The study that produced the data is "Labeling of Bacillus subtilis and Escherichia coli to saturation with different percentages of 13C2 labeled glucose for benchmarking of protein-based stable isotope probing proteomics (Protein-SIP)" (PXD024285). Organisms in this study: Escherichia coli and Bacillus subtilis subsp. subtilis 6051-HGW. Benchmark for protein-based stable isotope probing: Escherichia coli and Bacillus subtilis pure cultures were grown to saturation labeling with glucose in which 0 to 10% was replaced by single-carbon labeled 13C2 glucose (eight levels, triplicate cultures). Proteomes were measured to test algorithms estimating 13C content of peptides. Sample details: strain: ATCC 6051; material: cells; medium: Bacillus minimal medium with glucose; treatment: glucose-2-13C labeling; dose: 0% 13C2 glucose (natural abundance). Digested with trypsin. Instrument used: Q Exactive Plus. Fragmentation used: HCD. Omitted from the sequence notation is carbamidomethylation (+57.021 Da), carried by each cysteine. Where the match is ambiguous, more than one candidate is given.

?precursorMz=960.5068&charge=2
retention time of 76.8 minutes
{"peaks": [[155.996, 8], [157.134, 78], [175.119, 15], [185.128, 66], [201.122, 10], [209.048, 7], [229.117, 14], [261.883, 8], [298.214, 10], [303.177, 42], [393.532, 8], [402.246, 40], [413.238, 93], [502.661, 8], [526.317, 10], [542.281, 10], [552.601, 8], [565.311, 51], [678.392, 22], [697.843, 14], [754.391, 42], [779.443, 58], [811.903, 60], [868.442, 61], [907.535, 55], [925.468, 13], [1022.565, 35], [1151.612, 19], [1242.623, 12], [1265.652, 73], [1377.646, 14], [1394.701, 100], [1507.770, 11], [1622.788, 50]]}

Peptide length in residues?
16 residues in total.

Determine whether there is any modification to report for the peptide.
No reportable modification.

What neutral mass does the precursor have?
Taking the proton mass 1.00728 off the m/z and then multiplying by 2 gives 1918.999 Da.

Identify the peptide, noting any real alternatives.
ALIDIENEDKTLYVQR - almost certain, 99%

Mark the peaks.
175.119 -> y1 | 303.177 -> y2 | 402.246 -> y3 | 565.311 -> y4 | 678.392 -> y5 | 779.443 -> y6 | 907.535 -> y7 | 1022.565 -> y8 | 1151.612 -> y9 | 1265.652 -> y10 | 1394.701 -> y11 | 697.843 -> y11 2+ | 1507.770 -> y12 | 754.391 -> y12 2+ | 1622.788 -> y13 | 811.903 -> y13 2+ | 868.442 -> y14 2+ | 185.128 -> b2 | 298.214 -> b3 | 413.238 -> b4 | 526.317 -> b5 | 1242.623 -> b11 | 1377.646 -> y11-NH3 | 157.134 -> a2 | 201.122 -> int(ID-CO) | 229.117 -> int(ID)